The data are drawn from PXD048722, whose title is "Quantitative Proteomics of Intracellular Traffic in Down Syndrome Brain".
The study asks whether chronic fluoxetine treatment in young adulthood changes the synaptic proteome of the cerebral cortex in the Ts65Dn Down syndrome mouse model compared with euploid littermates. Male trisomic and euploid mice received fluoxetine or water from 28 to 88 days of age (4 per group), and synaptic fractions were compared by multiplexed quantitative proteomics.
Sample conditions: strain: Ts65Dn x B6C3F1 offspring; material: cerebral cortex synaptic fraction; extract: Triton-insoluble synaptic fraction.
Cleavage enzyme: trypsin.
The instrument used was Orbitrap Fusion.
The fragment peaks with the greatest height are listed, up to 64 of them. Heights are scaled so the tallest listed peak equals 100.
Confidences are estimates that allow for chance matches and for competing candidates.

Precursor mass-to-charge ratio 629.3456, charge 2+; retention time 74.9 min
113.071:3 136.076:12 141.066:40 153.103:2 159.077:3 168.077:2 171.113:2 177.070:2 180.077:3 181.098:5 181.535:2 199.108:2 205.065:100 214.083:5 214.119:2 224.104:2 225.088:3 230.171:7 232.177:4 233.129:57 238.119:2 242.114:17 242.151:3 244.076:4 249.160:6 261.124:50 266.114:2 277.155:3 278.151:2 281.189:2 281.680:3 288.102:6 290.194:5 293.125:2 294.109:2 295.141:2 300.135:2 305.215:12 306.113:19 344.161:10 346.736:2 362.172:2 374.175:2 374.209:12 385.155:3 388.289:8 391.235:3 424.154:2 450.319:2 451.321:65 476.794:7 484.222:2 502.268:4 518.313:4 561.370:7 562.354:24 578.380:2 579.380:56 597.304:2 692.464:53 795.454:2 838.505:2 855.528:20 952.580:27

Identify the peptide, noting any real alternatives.
M[Oxidation]GTPYLQK[TMTpro]
Est. probability: 0.99

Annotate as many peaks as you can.
136.076 [immonium Y] | 141.066 [b2-CH4SO+] | 159.077 [GT internal] | 171.113 [TP-CO internal] | 177.070 [a2+] | 181.098 [TP-H2O internal] | 199.108 [TP internal] | 205.065 [b2+] | 233.129 [PY-CO internal] | 242.114 [b3-CH4SO+] | 242.151 [LQ internal] | 249.160 [YL-CO internal] | 261.124 [PY internal] | 277.155 [YL internal] | 288.102 [b3-H2O+] | 305.215 [cleaved tag] | 306.113 [b3+] | 344.161 [TPY-H2O internal] | 362.172 [TPY internal] | 374.209 [PYL internal] | 385.155 [b4-H2O+] | 451.321 [y1+] | 476.794 [y5++] | 502.268 [PYLQ internal] | 518.313 [y6-H2O++] | 561.370 [y2-H2O+] | 562.354 [y2-NH3+] | 579.380 [y2+] | 692.464 [y3+] | 838.505 [y4-NH3+] | 855.528 [y4+] | 952.580 [y5+]